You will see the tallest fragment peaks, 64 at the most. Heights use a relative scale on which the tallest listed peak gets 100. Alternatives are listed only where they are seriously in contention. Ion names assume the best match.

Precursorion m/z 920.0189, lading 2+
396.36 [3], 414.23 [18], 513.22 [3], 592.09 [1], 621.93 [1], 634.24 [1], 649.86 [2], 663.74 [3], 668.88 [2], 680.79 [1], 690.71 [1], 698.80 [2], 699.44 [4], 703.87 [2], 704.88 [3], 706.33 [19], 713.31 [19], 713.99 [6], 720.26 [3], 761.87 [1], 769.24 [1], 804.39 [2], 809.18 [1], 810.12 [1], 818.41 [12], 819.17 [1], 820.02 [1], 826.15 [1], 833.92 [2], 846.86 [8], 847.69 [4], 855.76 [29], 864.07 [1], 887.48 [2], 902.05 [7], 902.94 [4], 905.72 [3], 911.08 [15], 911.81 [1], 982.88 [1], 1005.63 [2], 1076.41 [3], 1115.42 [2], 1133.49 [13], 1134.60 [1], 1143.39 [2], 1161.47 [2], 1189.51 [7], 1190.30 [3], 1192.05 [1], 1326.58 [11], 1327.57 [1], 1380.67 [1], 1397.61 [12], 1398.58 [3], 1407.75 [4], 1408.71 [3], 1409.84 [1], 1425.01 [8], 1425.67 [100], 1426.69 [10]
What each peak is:
414.23: y4
513.22: y5 +V
1133.49: y11
706.33: b6
1076.41: b10
1189.51: b11 +I
1326.58: b12 +H
663.74: b12^2
1425.67: b13 +V
713.31: b13^2
818.41: b15^2 +PI
846.86: b16^2 +G
887.48: b8-18
1407.75: b13-18
1397.61: a13
911.08: precursor-18^2
1134.60: y11 13C
1327.57: b12 13C
1426.69: b13 13C
Top candidate: VTYRADKAGNIHVPIGK
Estimated confidence: 99%
Theoretical neutral mass: 1838.0163 Da
Intensity explained: 68%
Backbone bonds with an ion: 7 of 16
Protein: Large ribosomal subunit protein uL1 (rplA, A0A2T5IJB3)
Location: 161-177
Organism: Trichococcus patagoniensis
Neutral mass: 1838.023 Da
Order taken from the database: V1-D6, K7-N10, P14-I15

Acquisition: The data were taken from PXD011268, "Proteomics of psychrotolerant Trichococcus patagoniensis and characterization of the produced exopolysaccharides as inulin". The sample was taken from Trichococcus patagoniensis. Recorded for this sample: strain: DSM 18806T; material: cells; treatment: growth at 30 °C; extract: French press lysate, in-gel tryptic digest; fraction: gel slice c. The digest was prepared with trypsin. The instrument was LTQ Orbitrap, and the fragmentation method was CID. Expect fragment mass errors of up to 0.5 m/z.